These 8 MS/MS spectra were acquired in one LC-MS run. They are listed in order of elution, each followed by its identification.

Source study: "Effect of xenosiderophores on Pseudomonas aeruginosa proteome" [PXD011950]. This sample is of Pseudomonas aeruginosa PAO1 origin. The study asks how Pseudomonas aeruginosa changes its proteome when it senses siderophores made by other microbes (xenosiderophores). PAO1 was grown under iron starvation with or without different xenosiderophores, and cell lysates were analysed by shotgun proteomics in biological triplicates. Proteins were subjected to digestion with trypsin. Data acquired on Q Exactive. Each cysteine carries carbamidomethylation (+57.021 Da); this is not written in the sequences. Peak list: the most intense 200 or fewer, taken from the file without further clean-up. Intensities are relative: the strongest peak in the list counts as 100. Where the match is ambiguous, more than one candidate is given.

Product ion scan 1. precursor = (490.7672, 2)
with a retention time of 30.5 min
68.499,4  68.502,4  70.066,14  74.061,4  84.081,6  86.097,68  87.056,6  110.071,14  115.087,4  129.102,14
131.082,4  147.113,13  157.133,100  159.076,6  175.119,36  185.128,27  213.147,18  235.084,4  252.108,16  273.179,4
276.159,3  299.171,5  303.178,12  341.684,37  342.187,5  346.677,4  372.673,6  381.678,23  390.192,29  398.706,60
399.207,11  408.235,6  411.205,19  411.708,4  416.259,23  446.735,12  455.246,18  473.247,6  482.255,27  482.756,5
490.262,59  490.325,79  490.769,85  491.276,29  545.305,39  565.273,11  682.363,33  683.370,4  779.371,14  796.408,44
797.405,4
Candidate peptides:
  AINHEIQR, 0.99
Chemical formula: C41H69N15O13
Precursor mass error: -0.1 ppm
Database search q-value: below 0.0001
Protein: Aspartyl/glutamyl-tRNA(Asn/Gln) amidotransferase subunit B (gatB, Q9HVT7)
Order not shown by the fragments: none
Identified fragments: y1 +R (175.119), y2 +Q (303.178), y3 +I (416.259), y4 +E (545.305), y5 +H (682.363), y5 2+ (341.684), y6 +N (796.408), y6 2+ (398.706), y7 2+ +I (455.246), b2 +AI (185.128), b3 +N (299.171), b5 +HE (565.273), y6-NH3 (779.371), y6-NH3 2+ (390.192), y7-NH3 2+ (446.735), a2 (157.133), precursor-NH3 2+ (482.255), precursor 2+ (490.769), internal-NH (252.108), imm L/I (86.097), imm N (87.056), imm H (110.071), y5 2+ isotope (342.187), y6 2+ isotope (399.207), precursor-NH3 2+ isotope (482.756), precursor 2+ isotope (491.276), y5 isotope (683.370), y6 isotope (797.405)

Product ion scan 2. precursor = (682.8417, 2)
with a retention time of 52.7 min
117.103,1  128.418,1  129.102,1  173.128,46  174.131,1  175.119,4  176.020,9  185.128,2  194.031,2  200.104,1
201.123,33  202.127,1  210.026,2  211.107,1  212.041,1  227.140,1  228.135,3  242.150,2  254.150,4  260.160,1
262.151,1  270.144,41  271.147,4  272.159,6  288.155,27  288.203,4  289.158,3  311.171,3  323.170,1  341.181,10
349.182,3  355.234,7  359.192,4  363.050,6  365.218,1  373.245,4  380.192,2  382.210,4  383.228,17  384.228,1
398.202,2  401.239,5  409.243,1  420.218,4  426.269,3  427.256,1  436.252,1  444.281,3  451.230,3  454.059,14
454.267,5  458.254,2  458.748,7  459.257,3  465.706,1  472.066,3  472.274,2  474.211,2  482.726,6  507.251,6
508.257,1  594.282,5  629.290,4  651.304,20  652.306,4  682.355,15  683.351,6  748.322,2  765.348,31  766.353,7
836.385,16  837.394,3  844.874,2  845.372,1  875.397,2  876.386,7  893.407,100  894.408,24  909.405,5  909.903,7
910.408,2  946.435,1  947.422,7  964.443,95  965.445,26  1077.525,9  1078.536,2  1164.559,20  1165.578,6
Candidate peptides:
  SLSIAGANGSSASSR, 0.99
Chemical formula: C53H93N19O23
Precursor mass error: -0.2 ppm
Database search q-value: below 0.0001
Protein: Anaerobically-induced outer membrane porin OprE (oprE, G3XDA5)
Order not shown by the fragments: S1-L2
Identified fragments: y1 +R (175.119), y2 +S (262.151), y3 +S (349.182), y4 +A (420.218), y5 +S (507.251), y6 +S (594.282), y7 +G (651.304), y8 +N (765.348), y9 +A (836.385), y10 +G (893.407), y11 +A (964.443), y11 2+ (482.726), y12 +I (1077.525), y13 +S (1164.559), b2 +SL (201.123), b3 +S (288.155), b4 +I (401.239), b5 +A (472.274), y8-NH3 (748.322), y10-H2O (875.397), y10-NH3 (876.386), y11-H2O (946.435), y11-NH3 (947.422), y11-NH3 2+ (474.211), b3-H2O (270.144), b4-H2O (383.228), b5-H2O (454.267), a2 (173.128), a3 (260.160), a4 (373.245), a5 (444.281), internal-IA (185.128), internal-AGA (200.104), internal-IAG (242.150), internal-SIA-H2O (254.150), internal-SIA (272.159), a2 isotope (174.131), b2 isotope (202.127), b3-H2O isotope (271.147), b3 isotope (289.158), b4-H2O isotope (384.228), y5 isotope (508.257), y7 isotope (652.306), y8 isotope (766.353), y9 isotope (837.394), y10 isotope (894.408), y11 isotope (965.445), y12 isotope (1078.536)

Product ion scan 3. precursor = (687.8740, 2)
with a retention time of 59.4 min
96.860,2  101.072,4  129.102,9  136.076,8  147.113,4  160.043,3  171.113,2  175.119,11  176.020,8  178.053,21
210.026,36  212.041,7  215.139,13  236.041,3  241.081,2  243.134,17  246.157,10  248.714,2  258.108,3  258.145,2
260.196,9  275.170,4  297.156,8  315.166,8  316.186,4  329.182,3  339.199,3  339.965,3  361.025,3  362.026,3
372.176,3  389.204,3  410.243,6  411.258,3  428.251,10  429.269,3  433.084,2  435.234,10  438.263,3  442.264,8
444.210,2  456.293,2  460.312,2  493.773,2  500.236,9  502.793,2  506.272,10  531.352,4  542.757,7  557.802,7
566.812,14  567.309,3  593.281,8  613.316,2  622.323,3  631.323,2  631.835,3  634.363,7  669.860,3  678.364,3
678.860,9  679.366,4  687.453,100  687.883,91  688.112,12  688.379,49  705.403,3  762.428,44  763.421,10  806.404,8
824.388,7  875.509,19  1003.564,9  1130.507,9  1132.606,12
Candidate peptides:
  IEEQLGAKAPYR, 0.99
Chemical formula: C61H99N17O19
Precursor mass error: +2.3 ppm
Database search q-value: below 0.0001
Protein: Enolase (eno, Q9HXZ5)
Order not shown by the fragments: P10-Y11
Identified fragments: y1 +R (175.119), y3 +PY (435.234), y4 +A (506.272), y5 +K (634.363), y6 +A (705.403), y7 +G (762.428), y8 +L (875.509), y8 2+ (438.263), y9 +Q (1003.564), y10 +E (1132.606), y10 2+ (566.812), y11 2+ +E (631.323), b2 +IE (243.134), b3 +E (372.176), b4 +Q (500.236), b5 +L (613.316), y9-NH3 2+ (493.773), y10-H2O 2+ (557.802), y11-H2O 2+ (622.323), a2 (215.139), precursor-H2O 2+ (678.860), internal-LG (171.113), internal-EQ (258.108), imm Q (101.072), imm Y (136.076), y10 2+ isotope (567.309), precursor-H2O 2+ isotope (679.366)

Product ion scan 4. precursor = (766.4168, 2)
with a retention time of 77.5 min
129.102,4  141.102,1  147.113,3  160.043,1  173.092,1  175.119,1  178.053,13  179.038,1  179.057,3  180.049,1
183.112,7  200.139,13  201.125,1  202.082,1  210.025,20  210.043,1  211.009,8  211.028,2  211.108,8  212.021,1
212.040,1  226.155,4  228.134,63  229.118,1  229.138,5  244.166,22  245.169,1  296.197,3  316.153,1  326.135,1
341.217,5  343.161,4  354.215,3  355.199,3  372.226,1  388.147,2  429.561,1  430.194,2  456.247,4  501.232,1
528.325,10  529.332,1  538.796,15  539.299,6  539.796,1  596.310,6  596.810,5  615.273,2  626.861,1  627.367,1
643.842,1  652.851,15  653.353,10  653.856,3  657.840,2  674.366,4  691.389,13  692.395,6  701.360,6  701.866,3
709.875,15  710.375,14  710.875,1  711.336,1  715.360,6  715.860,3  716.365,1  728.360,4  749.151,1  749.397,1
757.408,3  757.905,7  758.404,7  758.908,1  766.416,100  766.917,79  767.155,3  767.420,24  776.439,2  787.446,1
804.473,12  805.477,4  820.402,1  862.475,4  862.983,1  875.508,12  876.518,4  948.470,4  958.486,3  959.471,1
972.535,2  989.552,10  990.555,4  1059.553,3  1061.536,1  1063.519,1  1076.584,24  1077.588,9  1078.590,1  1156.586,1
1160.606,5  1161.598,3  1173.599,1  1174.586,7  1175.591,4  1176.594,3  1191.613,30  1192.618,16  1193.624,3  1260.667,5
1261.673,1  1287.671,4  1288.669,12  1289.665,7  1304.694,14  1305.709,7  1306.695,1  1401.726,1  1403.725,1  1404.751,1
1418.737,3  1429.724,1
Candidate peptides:
  INIDSNALYRQPK, 0.99
Chemical formula: C67H110N20O21
Precursor mass error: +2.4 ppm
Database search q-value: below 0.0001
Protein: Succinate--CoA ligase [ADP-forming] subunit beta (sucC, P53593)
Order not shown by the fragments: none
Identified fragments: y1 +K (147.113), y2 +P (244.166), y3 +Q (372.226), y4 +R (528.325), y5 +Y (691.389), y6 +L (804.473), y7 +A (875.508), y8 +N (989.552), y9 +S (1076.584), y9 2+ (538.796), y10 +D (1191.613), y10 2+ (596.310), y11 +I (1304.694), y11 2+ (652.851), y12 +N (1418.737), y12 2+ (709.875), b2 +IN (228.134), b3 +I (341.217), b4 +D (456.247), b7 +SNA (728.360), b10 +LYR (1160.606), b11 +Q (1288.669), y1-H2O (129.102), y2-H2O (226.155), y3-H2O (354.215), y3-NH3 (355.199), y5-NH3 (674.366), y6-NH3 (787.446), y8-NH3 (972.535), y9-NH3 (1059.553), y10-H2O (1173.599), y10-NH3 (1174.586), y11-NH3 (1287.671), y11-H2O 2+ (643.842), y12-NH3 2+ (701.360), b2-NH3 (211.108), b7-NH3 (711.336), a2 (200.139), a11 (1260.667), precursor-H2O 2+ (757.408), precursor-NH3 2+ (757.905), precursor 2+ (766.416), internal-ID-CO (201.125), internal-SN (202.082), internal-ID (229.118), internal-IDS (316.153), internal-NID (343.161), internal-DSNA (388.147), internal-NIDS (430.194), b2 isotope (229.138), y2 isotope (245.169), y4 isotope (529.332), y9 2+ isotope (539.299), y9 2+ 2nd isotope (539.796), y10 2+ isotope (596.810), y11 2+ isotope (653.353), y11 2+ 2nd isotope (653.856), y5 isotope (692.395), y12-NH3 2+ isotope (701.866), y12 2+ isotope (710.375), y12 2+ 2nd isotope (710.875), precursor-NH3 2+ isotope (758.404), precursor-NH3 2+ 2nd isotope (758.908), precursor 2+ isotope (766.917), precursor 2+ 2nd isotope (767.420), y6 isotope (805.477), y7 isotope (876.518), y8 isotope (990.555), y9 isotope (1077.588), y9 2nd isotope (1078.590), y10-NH3 isotope (1175.591), y10-NH3 2nd isotope (1176.594), y10 isotope (1192.618), y10 2nd isotope (1193.624), a11 isotope (1261.673), b11 isotope (1289.665)

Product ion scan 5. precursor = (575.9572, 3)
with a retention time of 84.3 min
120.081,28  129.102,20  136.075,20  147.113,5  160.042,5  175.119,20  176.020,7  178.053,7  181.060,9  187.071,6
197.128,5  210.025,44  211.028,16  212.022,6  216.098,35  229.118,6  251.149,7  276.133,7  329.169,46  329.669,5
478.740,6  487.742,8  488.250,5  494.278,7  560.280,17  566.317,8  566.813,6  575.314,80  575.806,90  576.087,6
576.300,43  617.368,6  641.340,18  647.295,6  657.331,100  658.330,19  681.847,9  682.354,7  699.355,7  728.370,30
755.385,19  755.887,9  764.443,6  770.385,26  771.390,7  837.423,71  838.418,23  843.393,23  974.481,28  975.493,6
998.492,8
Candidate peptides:
  ALHTAFELDAPARQGE, 0.90
Chemical formula: C75H116N22O25
Precursor mass error: +0.9 ppm
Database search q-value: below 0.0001
Protein: Aspartokinase (lysC, O69077)
Order not shown by the fragments: A1-A5, A12-E16
Identified fragments: y5 (560.280), y6 +P (657.331), y6 2+ (329.169), y7 +A (728.370), y8 +D (843.393), y9 2+ +L (478.740), b5 (494.278), b6 +F (641.340), b7 +E (770.385), b9 +LD (998.492), y2-H2O (187.071), internal-LD (229.118), internal-LH (251.149), imm F (120.081), y6 2+ isotope (329.669), y6 isotope (658.330), b7 isotope (771.390)

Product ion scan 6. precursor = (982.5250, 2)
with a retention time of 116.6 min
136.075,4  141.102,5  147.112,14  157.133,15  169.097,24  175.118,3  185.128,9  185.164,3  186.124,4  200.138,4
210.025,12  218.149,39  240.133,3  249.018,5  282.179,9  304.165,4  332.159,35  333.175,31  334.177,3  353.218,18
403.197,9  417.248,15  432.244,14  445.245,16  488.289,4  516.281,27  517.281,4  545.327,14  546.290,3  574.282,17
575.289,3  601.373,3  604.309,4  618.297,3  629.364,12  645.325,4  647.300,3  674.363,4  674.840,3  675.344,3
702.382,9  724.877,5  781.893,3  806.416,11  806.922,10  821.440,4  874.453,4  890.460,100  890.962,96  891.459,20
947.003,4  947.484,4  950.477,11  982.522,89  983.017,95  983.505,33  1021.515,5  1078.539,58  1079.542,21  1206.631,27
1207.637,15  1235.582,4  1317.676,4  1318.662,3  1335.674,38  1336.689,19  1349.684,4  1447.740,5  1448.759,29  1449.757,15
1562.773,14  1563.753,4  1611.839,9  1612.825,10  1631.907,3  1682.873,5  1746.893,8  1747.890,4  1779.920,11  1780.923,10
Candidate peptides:
  ALPAYIEKGAEFELVDAK, 0.99
Chemical formula: C91H142N20O28
Precursor mass error: +2.6 ppm
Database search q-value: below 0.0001
Protein: Ribonucleoside-diphosphate reductase (nrdA, Q9I4I1)
Order not shown by the fragments: none
Identified fragments: y1 +K (147.112), y2 +A (218.149), y3 +D (333.175), y4 +V (432.244), y5 +L (545.327), y6 +E (674.363), y7 +F (821.440), y8 +E (950.477), y9 +A (1021.515), y10 +G (1078.539), y11 +K (1206.631), y12 +E (1335.674), y13 +I (1448.759), y13 2+ (724.877), y14 +Y (1611.839), y14 2+ (806.416), y15 +A (1682.873), y16 +P (1779.920), y16 2+ (890.460), y17 2+ +L (947.003), b2 +AL (185.128), b3 +P (282.179), b4 +A (353.218), b5 +Y (516.281), b6 +I (629.364), b16 (1746.893), y2-H2O (200.138), y12-H2O (1317.676), y12-NH3 (1318.662), a2 (157.133), a5 (488.289), a6 (601.373), precursor 2+ (982.522), internal-PA-CO (141.102), internal-PA (169.097), internal-KG (186.124), internal-PAY (332.159), internal-LPAY (445.245), internal-PAYIE (574.282), internal-PAYIEK (702.382), imm Y (136.075), y3 isotope (334.177), b5 isotope (517.281), internal-PAYIE isotope (575.289), y14 2+ isotope (806.922), y16 2+ isotope (890.962), y16 2+ 2nd isotope (891.459), precursor 2+ isotope (983.017), y10 isotope (1079.542), y11 isotope (1207.637), y13 isotope (1449.757), b16 isotope (1747.890), y16 isotope (1780.923)

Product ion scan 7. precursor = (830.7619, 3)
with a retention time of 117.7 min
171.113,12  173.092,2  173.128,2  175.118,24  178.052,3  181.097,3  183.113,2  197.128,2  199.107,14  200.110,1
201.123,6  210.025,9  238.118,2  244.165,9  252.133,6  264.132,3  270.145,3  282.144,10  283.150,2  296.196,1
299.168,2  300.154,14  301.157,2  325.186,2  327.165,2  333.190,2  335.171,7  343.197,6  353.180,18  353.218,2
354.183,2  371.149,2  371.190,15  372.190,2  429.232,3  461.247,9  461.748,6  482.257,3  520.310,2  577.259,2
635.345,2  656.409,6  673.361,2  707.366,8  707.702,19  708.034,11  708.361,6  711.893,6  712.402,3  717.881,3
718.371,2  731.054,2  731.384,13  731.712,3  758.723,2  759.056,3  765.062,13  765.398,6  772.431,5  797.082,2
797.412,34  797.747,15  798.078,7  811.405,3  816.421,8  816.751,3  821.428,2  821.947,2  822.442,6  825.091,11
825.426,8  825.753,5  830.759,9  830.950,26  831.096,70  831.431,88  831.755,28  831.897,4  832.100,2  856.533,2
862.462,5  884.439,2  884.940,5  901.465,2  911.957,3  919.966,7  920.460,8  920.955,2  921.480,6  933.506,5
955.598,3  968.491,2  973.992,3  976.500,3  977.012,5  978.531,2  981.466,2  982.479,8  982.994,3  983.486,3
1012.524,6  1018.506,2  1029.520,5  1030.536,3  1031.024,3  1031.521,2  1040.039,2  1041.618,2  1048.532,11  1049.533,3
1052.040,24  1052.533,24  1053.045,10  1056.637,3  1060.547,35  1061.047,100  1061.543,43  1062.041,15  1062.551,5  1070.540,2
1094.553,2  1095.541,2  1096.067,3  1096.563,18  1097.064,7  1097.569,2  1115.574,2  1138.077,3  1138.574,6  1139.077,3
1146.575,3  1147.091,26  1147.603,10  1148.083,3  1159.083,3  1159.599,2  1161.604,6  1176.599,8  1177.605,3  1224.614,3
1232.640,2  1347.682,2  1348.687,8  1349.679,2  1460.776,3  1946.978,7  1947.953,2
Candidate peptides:
  TPTAPALAFGEERLDYAELNRR, 0.90
Chemical formula: C109H172N32O35
Precursor mass error: -1.0 ppm
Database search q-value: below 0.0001
Protein: Probable non-ribosomal peptide synthetase (PA2402, Q9I179)
Order not shown by the fragments: P5-A6, F9-E11, E12-D15, Y16-R21
Identified fragments: y1 +R (175.118), y7 (921.480), y7 2+ (461.247), y11 2+ (717.881), y14 2+ +FGE (884.439), y15 2+ +A (919.966), y16 2+ +L (976.500), y18 2+ +PA (1060.547), y19 2+ +A (1096.067), y20 2+ +T (1146.575), y21 3+ +P (797.082), b2 +TP (199.107), b3 +T (300.154), b4 +A (371.190), y8-H2O (1018.506), y18-NH3 2+ (1052.040), y20-NH3 2+ (1138.077), b2-H2O (181.097), b3-H2O (282.144), b4-H2O (353.180), a2 (171.113), a4 (343.197), precursor-NH3 3+ (825.091), precursor 3+ (830.759), internal-PTA-H2O (252.133), internal-PTA (270.145), internal-APAL (353.218), b2 isotope (200.110), b3-H2O isotope (283.150), b3 isotope (301.157), b4-H2O isotope (354.183), b4 isotope (372.190), y7 2+ isotope (461.748), precursor-NH3 3+ isotope (825.426), precursor-NH3 3+ 2nd isotope (825.753), y15 2+ isotope (920.460), y15 2+ 2nd isotope (920.955), y18-NH3 2+ isotope (1052.533), y20-NH3 2+ isotope (1138.574), y20-NH3 2+ 2nd isotope (1139.077)
Another precursor seems to contribute: AIQTAFQEVADGLAAR, charge 2, m/z 830.94; its peaks: y7 (673.361), y8 (772.431), y9 (901.465), y11 (1176.599), y13 (1348.687)

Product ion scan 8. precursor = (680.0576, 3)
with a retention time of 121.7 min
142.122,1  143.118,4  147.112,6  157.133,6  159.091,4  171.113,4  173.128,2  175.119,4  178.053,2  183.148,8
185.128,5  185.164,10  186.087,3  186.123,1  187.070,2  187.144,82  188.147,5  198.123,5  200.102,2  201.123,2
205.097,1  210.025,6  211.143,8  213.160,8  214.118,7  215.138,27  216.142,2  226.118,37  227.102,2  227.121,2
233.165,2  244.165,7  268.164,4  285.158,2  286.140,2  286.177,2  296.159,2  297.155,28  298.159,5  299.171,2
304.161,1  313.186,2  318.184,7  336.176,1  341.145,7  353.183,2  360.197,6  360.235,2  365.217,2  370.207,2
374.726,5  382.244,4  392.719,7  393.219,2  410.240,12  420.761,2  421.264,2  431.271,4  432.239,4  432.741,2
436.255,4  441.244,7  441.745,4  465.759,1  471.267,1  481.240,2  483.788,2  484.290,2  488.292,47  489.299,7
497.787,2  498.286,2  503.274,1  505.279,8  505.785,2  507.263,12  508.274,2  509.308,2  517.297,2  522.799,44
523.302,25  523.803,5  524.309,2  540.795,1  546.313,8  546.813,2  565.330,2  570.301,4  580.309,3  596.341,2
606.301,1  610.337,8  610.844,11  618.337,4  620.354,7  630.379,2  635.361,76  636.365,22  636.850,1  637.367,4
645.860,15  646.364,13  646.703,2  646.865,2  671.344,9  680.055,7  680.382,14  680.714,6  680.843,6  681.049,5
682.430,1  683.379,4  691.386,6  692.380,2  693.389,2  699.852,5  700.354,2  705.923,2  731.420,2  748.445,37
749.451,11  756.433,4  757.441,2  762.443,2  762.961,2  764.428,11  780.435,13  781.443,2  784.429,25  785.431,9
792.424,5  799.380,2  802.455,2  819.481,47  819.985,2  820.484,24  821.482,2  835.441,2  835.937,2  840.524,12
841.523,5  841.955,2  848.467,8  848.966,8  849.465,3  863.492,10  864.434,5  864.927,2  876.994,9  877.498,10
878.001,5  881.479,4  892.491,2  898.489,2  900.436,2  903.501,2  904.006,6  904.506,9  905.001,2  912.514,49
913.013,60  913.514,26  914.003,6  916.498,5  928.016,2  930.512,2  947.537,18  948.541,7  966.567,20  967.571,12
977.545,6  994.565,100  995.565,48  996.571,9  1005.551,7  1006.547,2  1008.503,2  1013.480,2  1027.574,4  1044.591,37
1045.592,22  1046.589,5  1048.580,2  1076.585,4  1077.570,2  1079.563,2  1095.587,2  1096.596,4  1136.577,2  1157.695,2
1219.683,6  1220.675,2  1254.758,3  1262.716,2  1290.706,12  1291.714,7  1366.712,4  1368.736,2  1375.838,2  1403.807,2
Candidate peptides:
  TLANDRIPLPQAIFGAGRK, 0.99
Chemical formula: C91H152N28O25
Precursor mass error: +1.3 ppm
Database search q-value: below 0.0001
Protein: Bifunctional protein PutA (putA, Q9I5F6)
Order not shown by the fragments: T1-L2, N4-R6, G17-R18
Identified fragments: y1 +K (147.112), y3 +GR (360.235), y4 +A (431.271), y5 +G (488.292), y6 +F (635.361), y6 2+ (318.184), y7 +I (748.445), y7 2+ (374.726), y8 +A (819.481), y8 2+ (410.240), y9 +Q (947.537), y10 +P (1044.591), y10 2+ (522.799), y16 2+ (876.994), y17 2+ +A (912.514), b2 +TL (215.138), b3 +A (286.177), b6 +NDR (671.344), b6 2+ (336.176), b7 +I (784.429), b7 2+ (392.719), b8 +P (881.479), b8 2+ (441.244), b9 +L (994.565), b9 2+ (497.787), b10 2+ +P (546.313), b11 +Q (1219.683), b11 2+ (610.337), b12 +A (1290.706), b12 2+ (645.860), b13 +I (1403.807), y5-NH3 (471.267), y6-NH3 (618.337), y7-NH3 (731.420), y8-NH3 (802.455), y9-NH3 (930.512), y9-NH3 2+ (465.759), y10-NH3 (1027.574), y17-H2O 2+ (903.501), y17-NH3 2+ (904.006), b3-H2O (268.164), b8-H2O 2+ (432.239), b9-NH3 (977.545), b12-H2O 2+ (636.850), b13-H2O 2+ (693.389), a2 (187.144), a7 (756.433), a9 (966.567), a12 (1262.716), precursor 3+ (680.055), internal-LA-CO (157.133), internal-IP-CO (183.148), internal-LA (185.128), internal-AN (186.087), internal-PQ-CO (198.123), internal-QA (200.102), internal-FG (205.097), internal-IP (211.143), internal-PQ (226.118), internal-PQA (297.155), internal-LAN (299.171), internal-QAI (313.186), internal-PLPQ (436.255), a2 isotope (188.147), b2 isotope (216.142), internal-PQ isotope (227.121), internal-PQA isotope (298.159), b7 2+ isotope (393.219), b8-H2O 2+ isotope (432.741), b8 2+ isotope (441.745), y5 isotope (489.299), b9 2+ isotope (498.286), y10 2+ isotope (523.302), y10 2+ 2nd isotope (523.803), y10 2+ 3rd isotope (524.309), b10 2+ isotope (546.813), b11 2+ isotope (610.844), y6 isotope (636.365), y6 2nd isotope (637.367), b12 2+ isotope (646.364), b12 2+ 2nd isotope (646.865), y7 isotope (749.451), a7 isotope (757.441), b7 isotope (785.431), y8 isotope (820.484), y8 2nd isotope (821.482), y16 2+ isotope (877.498), y16 2+ 2nd isotope (878.001), y17-NH3 2+ isotope (904.506), y17-NH3 2+ 2nd isotope (905.001), y17 2+ isotope (913.013), y17 2+ 2nd isotope (913.514), y9 isotope (948.541), a9 isotope (967.571), b9 isotope (995.565), b9 2nd isotope (996.571), y10 isotope (1045.592), y10 2nd isotope (1046.589), b12 isotope (1291.714)